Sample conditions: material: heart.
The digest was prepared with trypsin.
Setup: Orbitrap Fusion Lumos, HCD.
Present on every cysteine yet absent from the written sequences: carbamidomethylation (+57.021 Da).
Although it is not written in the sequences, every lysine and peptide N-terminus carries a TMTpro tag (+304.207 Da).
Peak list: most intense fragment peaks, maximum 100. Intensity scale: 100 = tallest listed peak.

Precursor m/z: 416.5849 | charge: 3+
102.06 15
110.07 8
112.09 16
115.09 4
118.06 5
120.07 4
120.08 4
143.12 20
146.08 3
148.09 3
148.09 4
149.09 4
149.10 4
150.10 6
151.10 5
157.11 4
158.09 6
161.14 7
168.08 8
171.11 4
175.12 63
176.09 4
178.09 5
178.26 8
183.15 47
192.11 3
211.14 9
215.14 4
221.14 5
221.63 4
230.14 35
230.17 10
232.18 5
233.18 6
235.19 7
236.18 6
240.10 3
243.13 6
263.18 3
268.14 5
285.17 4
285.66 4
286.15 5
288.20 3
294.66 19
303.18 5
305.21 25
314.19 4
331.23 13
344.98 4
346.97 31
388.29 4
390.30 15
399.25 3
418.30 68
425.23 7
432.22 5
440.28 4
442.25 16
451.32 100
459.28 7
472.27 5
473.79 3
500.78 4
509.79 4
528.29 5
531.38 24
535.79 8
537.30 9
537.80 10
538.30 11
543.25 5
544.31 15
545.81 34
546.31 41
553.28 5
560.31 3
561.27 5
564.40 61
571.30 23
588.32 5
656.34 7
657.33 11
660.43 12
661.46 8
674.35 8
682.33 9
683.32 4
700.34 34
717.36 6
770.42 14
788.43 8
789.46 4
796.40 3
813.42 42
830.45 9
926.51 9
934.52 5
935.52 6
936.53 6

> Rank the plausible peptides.
LLEEQRR
Confidence: probable
Close rivals: n/a

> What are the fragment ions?
102.06: imm(E), 112.09: imm(R-NH3), 157.11: y1-H2O, 158.09: y1-NH3, 175.12: y1, 221.63: y3-NH3 2+, 230.14: y3 2+, 285.66: y4-H2O 2+, 286.15: y4-NH3 2+, 294.66: y4 2+, 305.21: intact tag, 314.19: y2-NH3, 390.30: a1, 418.30: b1, 442.25: y3-NH3, 459.28: y3, 531.38: b2, 543.25: int. EEQR, 571.30: y4-NH3, 588.32: y4, 660.43: b3, 700.34: y5-NH3, 717.36: y5, 789.46: b4, 813.42: y6-NH3, 830.45: y6

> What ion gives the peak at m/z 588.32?
m/z 588.32: y4, the last 4 residues (EQRR), charge 1+.

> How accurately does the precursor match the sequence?
Calculated m/z 416.5846 implies an error of +0.8 ppm.

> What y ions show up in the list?
y1, y3, y4, y5 and y6.

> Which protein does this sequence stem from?
Cullin-1 (Cul1, Q9WTX6), residues 268 to 274 (not unique: other genes encoding it, 1).